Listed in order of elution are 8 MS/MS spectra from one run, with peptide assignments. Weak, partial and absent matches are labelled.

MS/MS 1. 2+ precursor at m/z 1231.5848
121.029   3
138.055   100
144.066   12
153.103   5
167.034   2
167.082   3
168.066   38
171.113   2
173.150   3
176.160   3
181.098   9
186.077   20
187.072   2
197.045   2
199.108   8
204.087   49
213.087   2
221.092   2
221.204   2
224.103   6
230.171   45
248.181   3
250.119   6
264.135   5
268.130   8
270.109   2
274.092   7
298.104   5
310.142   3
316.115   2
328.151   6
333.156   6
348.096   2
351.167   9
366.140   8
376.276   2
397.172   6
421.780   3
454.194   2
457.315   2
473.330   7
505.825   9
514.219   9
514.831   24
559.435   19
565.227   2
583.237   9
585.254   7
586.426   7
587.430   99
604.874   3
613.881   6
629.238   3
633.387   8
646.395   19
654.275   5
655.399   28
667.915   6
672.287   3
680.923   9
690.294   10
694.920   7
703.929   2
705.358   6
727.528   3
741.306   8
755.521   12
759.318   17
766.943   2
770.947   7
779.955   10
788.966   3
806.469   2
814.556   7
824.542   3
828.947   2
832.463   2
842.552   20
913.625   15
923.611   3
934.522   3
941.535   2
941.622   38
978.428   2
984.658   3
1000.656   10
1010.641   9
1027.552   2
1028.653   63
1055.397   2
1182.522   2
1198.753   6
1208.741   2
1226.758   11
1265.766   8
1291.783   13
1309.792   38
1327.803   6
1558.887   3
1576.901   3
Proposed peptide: (tmt)-K(tmt)PASVSPTT(ph)PTS(ph)PTEGEAS
Assignment confidence: 0.95
Monoisotopic mass: 2461.1432 Da | Bonds covered: 8 of 18 | Protein: Cytoplasmic dynein 1 light intermediate chain 1 (Dync1li1, Q8R1Q8) | Protein's organism: Mus musculus
Fragment assignments: y7 (690.294); y10 (1055.397); b1 (587.430); b3 (755.521); b4 (842.552); b5 (941.622); b6 (1028.653); b8 (1226.758); y7-H2O (672.287); y8-H3PO4 (759.318); b4-H2O (824.542); b5-H2O (923.611); b6-H2O (1010.641); b8-H2O (1208.741); b9-H3PO4 (1309.792); b9-H3PO4²⁺ (655.399); b10-H3PO4²⁺ (703.929); a1 (559.435); a3 (727.528); a4 (814.556); a5 (913.625); a6 (1000.656); a8 (1198.753); internal EGE-H2O (298.104); internal PTE-H2O (310.142); internal EGE (316.115); internal PTE (328.151); internal PTEGE (514.219); internal PTEGEA (585.254); tag ion (230.171)

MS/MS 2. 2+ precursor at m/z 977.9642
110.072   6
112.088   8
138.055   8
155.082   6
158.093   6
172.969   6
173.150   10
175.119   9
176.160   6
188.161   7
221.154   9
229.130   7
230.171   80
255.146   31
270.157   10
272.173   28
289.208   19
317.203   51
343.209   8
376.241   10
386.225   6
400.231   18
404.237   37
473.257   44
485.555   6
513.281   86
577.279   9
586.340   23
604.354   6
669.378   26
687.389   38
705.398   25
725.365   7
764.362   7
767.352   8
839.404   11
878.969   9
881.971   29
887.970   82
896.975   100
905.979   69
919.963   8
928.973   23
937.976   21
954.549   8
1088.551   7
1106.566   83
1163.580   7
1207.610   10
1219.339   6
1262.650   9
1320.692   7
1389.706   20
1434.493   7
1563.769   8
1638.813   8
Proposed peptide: (tmt)-SSSLT(ph)PGLGGPDSM(ox)APR
Assignment confidence: 0.85
Runners-up: (tmt)-SSS(ph)LTPGLGGPDSM(ox)APR (0.10)
The fragments leave the site open.
Monoisotopic mass: 1953.9070 Da | Bonds covered: 7 of 16 | Protein: Protein shisa-7 (Shisa7, Q8C3Q5) | Protein's organism: Mus musculus
Fragment assignments (top candidate): y1 (175.119); y2 (272.173); y3 (343.209); y5 (577.279); b1 (317.203); b2 (404.237); b4 (604.354); y1-NH3 (158.093); y2-NH3 (255.146); y5-CH4SO (513.281); y7-CH4SO (725.365); y9-CH4SO (839.404); y12-CH4SO (1106.566); b2-H2O (386.225); b3-H2O (473.257); b4-H2O (586.340); b5-H3PO4 (687.389); b5-H2O (767.352); b8-H3PO4 (954.549); a1 (289.208); a2 (376.241); parent-H3PO4²⁺ (928.973); immonium R-NH3 (112.088); tag ion (230.171)

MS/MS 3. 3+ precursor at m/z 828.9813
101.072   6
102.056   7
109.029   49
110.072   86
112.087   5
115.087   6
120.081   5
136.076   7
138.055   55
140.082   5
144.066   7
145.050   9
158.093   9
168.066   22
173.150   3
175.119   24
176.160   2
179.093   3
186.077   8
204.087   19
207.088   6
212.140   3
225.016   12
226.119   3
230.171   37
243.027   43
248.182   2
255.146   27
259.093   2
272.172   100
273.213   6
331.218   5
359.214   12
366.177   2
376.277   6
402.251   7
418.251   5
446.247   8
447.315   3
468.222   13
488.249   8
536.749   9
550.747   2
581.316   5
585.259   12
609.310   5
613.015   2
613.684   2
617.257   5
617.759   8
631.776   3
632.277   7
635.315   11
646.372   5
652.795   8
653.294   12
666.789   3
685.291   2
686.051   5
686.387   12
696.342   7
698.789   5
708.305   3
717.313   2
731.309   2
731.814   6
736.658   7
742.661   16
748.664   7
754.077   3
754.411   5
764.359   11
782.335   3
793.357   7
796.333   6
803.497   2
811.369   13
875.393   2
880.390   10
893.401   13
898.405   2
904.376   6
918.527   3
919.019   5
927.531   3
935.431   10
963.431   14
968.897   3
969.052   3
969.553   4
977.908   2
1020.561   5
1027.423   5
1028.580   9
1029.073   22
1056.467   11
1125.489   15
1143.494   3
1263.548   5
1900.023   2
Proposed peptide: (tmt)-ESYSDS(ph)M(ox)HS(ph)YEEFSEPR
Assignment confidence: 0.99
Monoisotopic mass: 2483.9069 Da | Bonds covered: 12 of 16 | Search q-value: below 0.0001 | Protein: Protein unc-13 homolog A (Unc13a, Q4KUS2) | Protein's organism: Mus musculus
Fragment assignments: y1 (175.119); y2 (272.172); y4 (488.249); y5 (635.315); y6 (764.359); y7 (893.401); y8 (1056.467); b1 (359.214); b2 (446.247); b3 (609.310); b4 (696.342); b5 (811.369); y1-NH3 (158.093); y2-NH3 (255.146); y7-H2O (875.393); y9-H3PO4 (1125.489); y10-H3PO4²⁺ (631.776); b5-H2O (793.357); b6-H3PO4 (880.390); b7-H3PO4 (1027.423); a1 (331.218); a2 (418.251); a3 (581.316); internal EE (259.093); immonium E (102.056); immonium H (110.072); immonium R-NH3 (112.087); immonium F (120.081); immonium Y (136.076); tag ion (230.171)

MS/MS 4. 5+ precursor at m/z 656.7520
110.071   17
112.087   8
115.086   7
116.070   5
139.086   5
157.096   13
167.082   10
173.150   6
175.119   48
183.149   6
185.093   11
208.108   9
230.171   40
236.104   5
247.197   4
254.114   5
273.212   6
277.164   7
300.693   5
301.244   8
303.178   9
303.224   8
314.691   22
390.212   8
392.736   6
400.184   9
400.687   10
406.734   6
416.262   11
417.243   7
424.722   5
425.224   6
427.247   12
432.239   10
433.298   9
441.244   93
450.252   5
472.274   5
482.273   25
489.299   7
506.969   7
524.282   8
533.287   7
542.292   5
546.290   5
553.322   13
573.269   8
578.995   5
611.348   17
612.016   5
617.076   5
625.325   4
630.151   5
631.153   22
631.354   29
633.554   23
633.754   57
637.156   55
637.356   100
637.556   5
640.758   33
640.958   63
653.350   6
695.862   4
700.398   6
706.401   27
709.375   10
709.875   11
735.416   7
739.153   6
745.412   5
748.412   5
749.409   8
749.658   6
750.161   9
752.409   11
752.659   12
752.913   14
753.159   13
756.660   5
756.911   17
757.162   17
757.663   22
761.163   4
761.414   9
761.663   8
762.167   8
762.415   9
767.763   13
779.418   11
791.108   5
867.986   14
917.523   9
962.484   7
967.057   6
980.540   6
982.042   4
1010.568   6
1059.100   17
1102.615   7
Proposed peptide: (tmt)-AGGGRPSS(ph)PSPSVVSEK(tmt)EK(tmt)EELER
Assignment confidence: 0.90
Monoisotopic mass: 3278.7116 Da | Bonds covered: 14 of 23 | Protein: Calcium-dependent secretion activator 1 (Cadps, Q80TJ1) | Protein's organism: Mus musculus
Fragment assignments: y1 (175.119); y3 (417.243); y4 (546.290); y8³⁺ (506.969); y10²⁺ (867.986); y10³⁺ (578.995); y11²⁺ (917.523); y11³⁺ (612.016); y12²⁺ (967.057); y13²⁺ (1010.568); y14²⁺ (1059.100); y14³⁺ (706.401); y15²⁺ (1102.615); y15³⁺ (735.416); y16³⁺ (767.763); b4 (472.274); b5²⁺ (314.691); b7²⁺ (406.734); b5-NH3 (611.348); b8-H3PO4²⁺ (441.244); b10-H3PO4²⁺ (533.287); b10-H2O²⁺ (573.269); b12-H3PO4²⁺ (625.325); a1 (273.212); parent-H3PO4⁵⁺ (637.156); parent-NH3⁵⁺ (653.350); immonium R-NH3 (112.087); tag ion (230.171); parent-H3PO4⁵⁺ isotope (637.356); parent-H3PO4⁵⁺ 2nd isotope (637.556)

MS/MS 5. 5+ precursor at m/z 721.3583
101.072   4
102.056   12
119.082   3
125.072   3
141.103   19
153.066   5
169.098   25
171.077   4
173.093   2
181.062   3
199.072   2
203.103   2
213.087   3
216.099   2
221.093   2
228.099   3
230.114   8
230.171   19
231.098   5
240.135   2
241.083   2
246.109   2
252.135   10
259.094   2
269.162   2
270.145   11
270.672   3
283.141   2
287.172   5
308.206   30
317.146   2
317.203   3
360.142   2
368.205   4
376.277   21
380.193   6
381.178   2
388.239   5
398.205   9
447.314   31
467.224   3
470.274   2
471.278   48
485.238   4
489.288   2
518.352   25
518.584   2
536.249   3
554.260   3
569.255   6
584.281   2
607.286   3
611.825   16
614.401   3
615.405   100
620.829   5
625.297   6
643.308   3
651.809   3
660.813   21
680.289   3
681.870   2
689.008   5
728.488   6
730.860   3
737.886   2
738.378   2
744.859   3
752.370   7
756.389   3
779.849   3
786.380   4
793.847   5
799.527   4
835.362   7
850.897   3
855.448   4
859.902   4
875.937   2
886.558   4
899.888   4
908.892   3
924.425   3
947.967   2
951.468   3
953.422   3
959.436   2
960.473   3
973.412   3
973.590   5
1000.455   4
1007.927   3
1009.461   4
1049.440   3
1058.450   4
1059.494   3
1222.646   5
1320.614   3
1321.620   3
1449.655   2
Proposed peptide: (tmt)-SAT(ph)PATDGRAT(ph)PATEESTVPATQSSALPAAK(tmt)
Assignment confidence: 0.95
Monoisotopic mass: 3601.7320 Da | Bonds covered: 15 of 30 | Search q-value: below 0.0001 | Protein: CaM kinase-like vesicle-associated protein (Camkv, Q3UHL1) | Protein's organism: Mus musculus
Fragment assignments: y1 (376.277); y2 (447.314); y3 (518.352); y4 (615.405); y4²⁺ (308.206); y5 (728.488); y6 (799.527); y7 (886.558); y8 (973.590); b1 (317.203); b2 (388.239); b3 (569.255); b7 (953.422); b13²⁺ (793.847); b15²⁺ (908.892); b16²⁺ (973.412); b3-H3PO4 (471.278); b7-H3PO4 (855.448); b11-H3PO4 (1320.614); b11-H3PO4²⁺ (660.813); b13-H3PO4²⁺ (744.859); b14-H2O²⁺ (835.362); b15-H3PO4²⁺ (859.902); b15-H2O²⁺ (899.888); b16-H3PO4²⁺ (924.425); b17-H2O²⁺ (1007.927); b18-H2O²⁺ (1058.450); internal PA-CO (141.103); internal PA (169.098); internal AT (173.093); internal TE-CO (203.103); internal TE-H2O (213.087); internal QS (216.099); internal SSA-H2O (228.099); internal TQ (230.114); internal TE (231.098); internal PAA (240.135); internal EE-H2O (241.083); internal SSA (246.109); internal PAT-H2O (252.135); internal EE (259.094); internal PAT (270.145); internal TQS (317.146); internal TEE (360.142); internal PATQ (398.205); internal PATQS (485.238); immonium Q (101.072); immonium E (102.056); tag ion (230.171); b11-H3PO4 isotope (1321.620)

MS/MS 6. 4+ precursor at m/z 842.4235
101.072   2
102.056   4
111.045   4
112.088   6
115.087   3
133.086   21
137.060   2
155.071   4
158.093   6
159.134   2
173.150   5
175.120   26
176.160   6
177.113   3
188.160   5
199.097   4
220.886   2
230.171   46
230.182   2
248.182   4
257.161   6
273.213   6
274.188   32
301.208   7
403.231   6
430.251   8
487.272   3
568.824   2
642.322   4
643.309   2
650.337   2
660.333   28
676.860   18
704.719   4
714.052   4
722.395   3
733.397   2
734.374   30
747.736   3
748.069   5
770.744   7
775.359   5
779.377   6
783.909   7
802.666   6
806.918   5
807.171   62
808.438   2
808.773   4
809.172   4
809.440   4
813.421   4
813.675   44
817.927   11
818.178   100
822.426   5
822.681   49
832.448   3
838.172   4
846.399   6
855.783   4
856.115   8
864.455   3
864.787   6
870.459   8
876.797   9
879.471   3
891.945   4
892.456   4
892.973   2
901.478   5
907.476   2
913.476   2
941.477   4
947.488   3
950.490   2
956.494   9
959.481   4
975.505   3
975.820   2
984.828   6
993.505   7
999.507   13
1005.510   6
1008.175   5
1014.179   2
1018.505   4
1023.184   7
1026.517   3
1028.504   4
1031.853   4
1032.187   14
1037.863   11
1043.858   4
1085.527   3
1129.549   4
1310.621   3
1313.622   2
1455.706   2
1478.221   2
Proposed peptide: (tmt)-AEGYEK(tmt)TDDVSEK(tmt)TS(ph)LADQEEVR
Assignment confidence: 0.90
Runners-up: (tmt)-AEGYEK(tmt)TDDVSEK(tmt)T(ph)SLADQEEVR (0.05)
The fragments leave the site open.
Monoisotopic mass: 3365.6484 Da | Bonds covered: 19 of 22 | Protein: Phospholipid-transporting ATPase IA (Atp8a1, P70704) | Protein's organism: Mus musculus
Fragment assignments (top candidate): y1 (175.120); y2 (274.188); y3 (403.231); y5 (660.333); y6 (775.359); y7 (846.399); y8 (959.481); b1 (301.208); b2 (430.251); b3 (487.272); b4 (650.337); b5 (779.377); b6²⁺ (568.824); b8²⁺ (676.860); b9²⁺ (734.374); b10²⁺ (783.909); b12²⁺ (891.945); b13³⁺ (714.052); b14³⁺ (747.736); y1-NH3 (158.093); y2-NH3 (257.161); y5-H2O (642.322); y5-NH3 (643.309); y8-H2O (941.477); y9-H3PO4 (1028.504); y10-H3PO4 (1129.549); y12-H3PO4²⁺ (808.438); y14-H3PO4²⁺ (901.478); a1 (273.213); parent-H3PO4⁴⁺ (817.927); parent-NH3⁴⁺ (838.172); immonium Q (101.072); immonium E (102.056); immonium R-NH3 (112.088); tag ion (230.171); b14³⁺ isotope (748.069)

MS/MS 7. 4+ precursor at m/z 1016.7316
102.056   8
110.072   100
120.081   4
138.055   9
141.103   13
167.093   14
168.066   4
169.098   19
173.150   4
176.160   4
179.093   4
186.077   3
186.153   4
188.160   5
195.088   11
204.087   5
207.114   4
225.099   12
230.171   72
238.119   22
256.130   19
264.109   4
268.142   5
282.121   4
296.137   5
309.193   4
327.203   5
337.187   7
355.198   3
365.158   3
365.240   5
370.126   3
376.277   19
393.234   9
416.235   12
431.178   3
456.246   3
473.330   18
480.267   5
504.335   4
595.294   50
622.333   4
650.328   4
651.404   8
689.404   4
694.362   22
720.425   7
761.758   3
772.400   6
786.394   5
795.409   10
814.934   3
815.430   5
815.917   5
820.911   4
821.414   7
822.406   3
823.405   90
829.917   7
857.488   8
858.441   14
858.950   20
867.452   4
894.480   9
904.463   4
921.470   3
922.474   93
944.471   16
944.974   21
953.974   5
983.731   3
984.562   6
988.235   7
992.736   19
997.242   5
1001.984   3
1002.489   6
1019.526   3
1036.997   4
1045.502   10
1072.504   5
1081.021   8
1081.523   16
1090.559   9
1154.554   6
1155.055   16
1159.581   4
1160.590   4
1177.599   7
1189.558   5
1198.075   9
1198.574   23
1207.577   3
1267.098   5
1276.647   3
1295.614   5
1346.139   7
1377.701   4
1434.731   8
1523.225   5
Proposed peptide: (tmt)-YSDVEVPASVTGHSFASDGDSGTC(cam)SPLRHS(ph)FQK(tmt)
Assignment confidence: 0.90
Monoisotopic mass: 4062.8825 Da | Bonds covered: 16 of 32 | Protein: Alpha-adducin (Add1, Q9QYC0) | Protein's organism: Mus musculus
Fragment assignments: y1 (376.277); y2 (504.335); y3 (651.404); b1 (393.234); b2 (480.267); b3 (595.294); b4 (694.362); b5 (823.405); b6 (922.474); b7 (1019.526); b8 (1090.559); b9 (1177.599); b11 (1377.701); b12 (1434.731); b13²⁺ (786.394); b14²⁺ (829.917); y4-H3PO4 (720.425); y5-H3PO4 (857.488); y12-H3PO4²⁺ (814.934); y13-H3PO4²⁺ (858.441); y15-H3PO4²⁺ (944.471); y16-H3PO4²⁺ (1001.984); y17-H3PO4²⁺ (1045.502); y18-H3PO4²⁺ (1081.021); y19-H3PO4²⁺ (1154.554); y20-H3PO4²⁺ (1198.075); b6-H2O (904.463); b9-H2O (1159.581); b14-H2O²⁺ (820.911); a1 (365.240); a5 (795.409); a6 (894.480); internal PA-CO (141.103); internal GH-CO (167.093); internal PA (169.098); internal GH (195.088); internal HS (225.099); internal PAS-H2O (238.119); internal PAS (256.130); internal GHS-H2O (264.109); internal GHS (282.121); internal TGH (296.137); internal VPAS (355.198); internal SDVE (431.178); internal PASVT (456.246); immonium E (102.056); immonium H (110.072); immonium F (120.081); tag ion (230.171); y12-H3PO4²⁺ isotope (815.430); y13-H3PO4²⁺ isotope (858.950); y15-H3PO4²⁺ isotope (944.974); y16-H3PO4²⁺ isotope (1002.489); y18-H3PO4²⁺ isotope (1081.523); y19-H3PO4²⁺ isotope (1155.055); b9-H2O isotope (1160.590); y20-H3PO4²⁺ isotope (1198.574)

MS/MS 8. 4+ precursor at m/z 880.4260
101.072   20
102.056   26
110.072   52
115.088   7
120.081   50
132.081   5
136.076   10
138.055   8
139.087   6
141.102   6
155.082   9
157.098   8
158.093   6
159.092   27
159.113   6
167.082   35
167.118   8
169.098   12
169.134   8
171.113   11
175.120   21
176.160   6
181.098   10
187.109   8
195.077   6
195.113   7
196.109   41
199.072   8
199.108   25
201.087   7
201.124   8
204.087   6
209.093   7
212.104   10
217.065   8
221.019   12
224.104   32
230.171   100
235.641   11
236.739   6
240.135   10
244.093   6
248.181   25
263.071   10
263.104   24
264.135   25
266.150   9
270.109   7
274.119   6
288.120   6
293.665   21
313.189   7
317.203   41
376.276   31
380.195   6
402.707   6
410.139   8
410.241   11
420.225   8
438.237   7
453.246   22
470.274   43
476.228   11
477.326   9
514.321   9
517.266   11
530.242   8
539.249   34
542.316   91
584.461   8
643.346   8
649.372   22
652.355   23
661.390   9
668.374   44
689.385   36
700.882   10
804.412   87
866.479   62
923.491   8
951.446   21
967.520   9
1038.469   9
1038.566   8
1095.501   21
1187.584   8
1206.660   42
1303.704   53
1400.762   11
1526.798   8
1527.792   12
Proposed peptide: (tmt)-SPGAFDM(ox)SGVGGS(ph)LAESVGSPPPAATPTPTPPTR
Assignment confidence: 0.40
Runners-up: (tmt)-SPGAFDM(ox)SGVGGSLAESVGS(ph)PPPAATPTPTPPTR (0.30); (tmt)-SPGAFDM(ox)S(ph)GVGGSLAESVGSPPPAATPTPTPPTR (0.10); (tmt)-SPGAFDM(ox)SGVGGSLAES(ph)VGSPPPAATPTPTPPTR (0.10)
The fragments leave the site open.
Protein: Epsin-1 (Epn1, Q80VP1) | Protein's organism: Mus musculus
Fragment assignments (top candidate): y1 (175.120); y4 (470.274); y4²⁺ (235.641); y6 (668.374); y8 (866.479); y9 (967.520); y10 (1038.566); y12 (1206.660); y13 (1303.704); y13²⁺ (652.355); y14 (1400.762); y14²⁺ (700.882); b1 (317.203); b4 (542.316); b5 (689.385); b6 (804.412); b7 (951.446); b9 (1095.501); y1-NH3 (158.093); y4-NH3 (453.246); y13-H2O²⁺ (643.346); y16-H2O (1526.798); y16-NH3 (1527.792); a4 (514.321); a5 (661.390); internal PA-CO (141.102); internal PG (155.082); internal GV (157.098); internal SV-CO (159.113); internal PP-CO (167.118); internal PA (169.098); internal TP-CO (171.113); internal TP-H2O (181.098); internal SV (187.109); internal PP (195.113); internal TP (199.108); internal AE (201.087); internal PAA (240.135); internal DM(ox) (263.071); internal FD (263.104); internal PPA (266.150); internal AES-H2O (270.109); internal AES (288.120); internal FDM(ox) (410.139); internal PPAAT (438.237); immonium E (102.056); immonium F (120.081); tag ion (230.171)

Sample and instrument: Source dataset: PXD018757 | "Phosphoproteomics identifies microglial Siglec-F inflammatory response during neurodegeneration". The sample derives from Mus musculus. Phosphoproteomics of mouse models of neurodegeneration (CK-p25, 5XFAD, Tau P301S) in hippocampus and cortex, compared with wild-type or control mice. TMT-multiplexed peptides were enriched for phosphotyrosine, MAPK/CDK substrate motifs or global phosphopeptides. Recorded for this sample: method: TMT labelled, phosphopeptide enrichment, LC-MS/MS. The proteins had been digested by trypsin. MS/MS fragmentation: HCD.